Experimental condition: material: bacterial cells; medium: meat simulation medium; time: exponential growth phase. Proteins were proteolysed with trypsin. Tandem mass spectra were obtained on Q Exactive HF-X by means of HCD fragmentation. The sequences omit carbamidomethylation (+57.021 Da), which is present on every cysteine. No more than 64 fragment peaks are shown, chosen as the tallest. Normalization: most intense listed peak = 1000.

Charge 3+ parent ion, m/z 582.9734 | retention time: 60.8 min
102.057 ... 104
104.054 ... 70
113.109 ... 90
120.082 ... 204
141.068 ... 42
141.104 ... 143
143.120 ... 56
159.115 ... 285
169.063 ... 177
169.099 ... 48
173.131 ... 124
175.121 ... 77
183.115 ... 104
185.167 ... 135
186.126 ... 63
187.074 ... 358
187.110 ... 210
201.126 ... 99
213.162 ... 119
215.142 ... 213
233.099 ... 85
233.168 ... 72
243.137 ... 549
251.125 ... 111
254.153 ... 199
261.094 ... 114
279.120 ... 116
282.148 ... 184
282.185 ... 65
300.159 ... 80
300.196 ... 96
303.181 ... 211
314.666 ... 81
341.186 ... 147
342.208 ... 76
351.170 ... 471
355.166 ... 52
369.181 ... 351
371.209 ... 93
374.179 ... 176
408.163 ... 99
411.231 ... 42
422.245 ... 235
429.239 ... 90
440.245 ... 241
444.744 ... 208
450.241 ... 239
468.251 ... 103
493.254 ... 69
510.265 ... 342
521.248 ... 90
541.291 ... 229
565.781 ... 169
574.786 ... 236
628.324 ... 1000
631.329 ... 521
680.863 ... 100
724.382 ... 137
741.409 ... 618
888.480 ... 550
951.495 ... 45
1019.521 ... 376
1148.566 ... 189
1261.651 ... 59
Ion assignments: 102.057 (a1), 104.054 (imm M), 120.082 (imm F), 159.115 (int. SV-CO), 169.063 (b2-H2O), 169.099 (int. SV-H2O), 173.131 (int. LS-CO), 175.121 (y1), 183.115 (int. LS-H2O), 185.167 (int. VL-CO), 187.074 (b2), 187.110 (int. SV), 201.126 (int. LS), 213.162 (int. VL), 215.142 (int. LE-CO), 233.099 (int. EM-CO), 243.137 (int. LE), 251.125 (int. MF-CO), 261.094 (int. EM), 279.120 (int. MF), 282.148 (b3-H2O), 282.185 (int. LSV-H2O), 300.159 (b3), 300.196 (int. LSV), 303.181 (y3), 314.666 (y6^2), 342.208 (int. VLE), 369.181 (b4-H2O), 371.209 (y7^2), 374.179 (int. LEM), 408.163 (int. EMF), 429.239 (int. SVLE), 440.245 (y4), 444.744 (y8^2), 468.251 (b5-H2O), 510.265 (y9^2), 521.248 (int. LEMF), 541.291 (y5), 565.781 (y10-H2O^2), 574.786 (y10^2), 628.324 (y6), 631.329 (y11^2), 680.863 (y12^2), 724.382 (y13^2), 741.409 (y7), 888.480 (y8), 1019.521 (y9), 1148.566 (y10), 1261.651 (y11)
Peptide: EGLSVLEMFISTHGAR
Conf.: firm
Modifications: none; Calculated monoisotopic mass: 1745.8771 Da; Share of listed intensity explained: 84%; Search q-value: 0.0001; Protein: DNA-directed RNA polymerase subunit beta' (rpoC, A0AAW9JXY1); Organism: Carnobacterium maltaromaticum; Order taken from the database: E1-G2, G14-A15